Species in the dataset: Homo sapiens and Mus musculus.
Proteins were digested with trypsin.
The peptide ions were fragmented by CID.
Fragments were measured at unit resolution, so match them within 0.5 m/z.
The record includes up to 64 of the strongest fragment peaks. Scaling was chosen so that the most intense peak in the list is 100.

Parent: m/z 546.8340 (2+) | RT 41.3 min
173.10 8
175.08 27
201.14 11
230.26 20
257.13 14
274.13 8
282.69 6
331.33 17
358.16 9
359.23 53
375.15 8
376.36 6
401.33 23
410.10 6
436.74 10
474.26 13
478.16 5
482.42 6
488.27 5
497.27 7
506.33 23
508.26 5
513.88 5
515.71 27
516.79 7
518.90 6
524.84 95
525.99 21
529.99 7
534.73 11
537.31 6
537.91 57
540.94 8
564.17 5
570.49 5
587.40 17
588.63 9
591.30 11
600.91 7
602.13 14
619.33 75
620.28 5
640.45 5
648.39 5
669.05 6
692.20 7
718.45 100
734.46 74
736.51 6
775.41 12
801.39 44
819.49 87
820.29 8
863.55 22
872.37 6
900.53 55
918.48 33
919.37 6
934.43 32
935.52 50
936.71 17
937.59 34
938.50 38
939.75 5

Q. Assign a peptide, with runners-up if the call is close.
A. (tmt)-EFLVTVR
Est. probability: 0.99

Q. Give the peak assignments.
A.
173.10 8 none
175.08 27 y1
201.14 11 none
230.26 20 none
257.13 14 y2-17
274.13 8 y2
282.69 6 none
331.33 17 a1
358.16 9 y3-17
359.23 53 b1
375.15 8 y3
376.36 6 none
401.33 23 none
410.10 6 none
436.74 10 none
474.26 13 y4
478.16 5 none
482.42 6 none
488.27 5 b2-18
497.27 7 none
506.33 23 b2
508.26 5 none
513.88 5 none
515.71 27 none
516.79 7 none
518.90 6 none
524.84 95 none
525.99 21 none
529.99 7 none
534.73 11 none
537.31 6 none
537.91 57 parent-18^2+
540.94 8 none
564.17 5 none
570.49 5 none
587.40 17 y5
588.63 9 none
591.30 11 a3
600.91 7 none
602.13 14 none
619.33 75 b3
620.28 5 b3 isotope
640.45 5 none
648.39 5 none
669.05 6 none
692.20 7 none
718.45 100 b4
734.46 74 y6
736.51 6 none
775.41 12 none
801.39 44 none
819.49 87 b5
820.29 8 b5 isotope
863.55 22 none
872.37 6 none
900.53 55 b6-18
918.48 33 b6
919.37 6 b6 isotope
934.43 32 none
935.52 50 none
936.71 17 none
937.59 34 none
938.50 38 none
939.75 5 none